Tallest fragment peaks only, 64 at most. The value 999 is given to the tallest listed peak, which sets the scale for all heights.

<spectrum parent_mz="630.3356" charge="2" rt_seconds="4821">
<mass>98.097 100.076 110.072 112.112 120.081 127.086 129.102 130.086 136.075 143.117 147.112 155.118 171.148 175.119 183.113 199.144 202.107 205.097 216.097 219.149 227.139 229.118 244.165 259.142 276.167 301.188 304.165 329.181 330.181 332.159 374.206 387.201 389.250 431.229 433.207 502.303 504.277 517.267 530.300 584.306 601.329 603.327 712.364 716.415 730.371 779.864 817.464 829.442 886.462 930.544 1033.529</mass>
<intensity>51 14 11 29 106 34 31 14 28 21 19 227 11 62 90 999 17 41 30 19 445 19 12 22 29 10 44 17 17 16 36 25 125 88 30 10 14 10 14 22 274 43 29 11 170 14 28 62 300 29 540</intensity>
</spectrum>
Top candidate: (+26.02)-TVFGVEPDLTR
Certainty: more likely than not, 80%
Fragment assignments: 199.14 (a2); 1033.53 (y9); 227.14 (b2); 886.46 (y8); 601.33 (y5); 730.37 (y6); 389.25 (y3); 120.08 (immonium F); 431.23 (b4); 829.44 (y7); 175.12 (y1); 304.17 (VFG internal); 205.10 (FG internal); 374.21 (b3); 433.21 (FGVE internal); 276.17 (y2); 712.36 (y6-H2O); 584.31 (y5-NH3); 259.14 (y2-NH3); 229.12 (VE internal); 100.08 (a1); 530.30 (b5); 504.28 (y4); 517.27 (y9²⁺); 502.30 (a5)

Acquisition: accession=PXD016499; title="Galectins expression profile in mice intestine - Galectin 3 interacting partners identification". Organism(s): Mus musculus. Sample details: strain: C57BL/6; material: jejunum enterocytes. For digestion, trypsin was used. Fragmentation was done with HCD.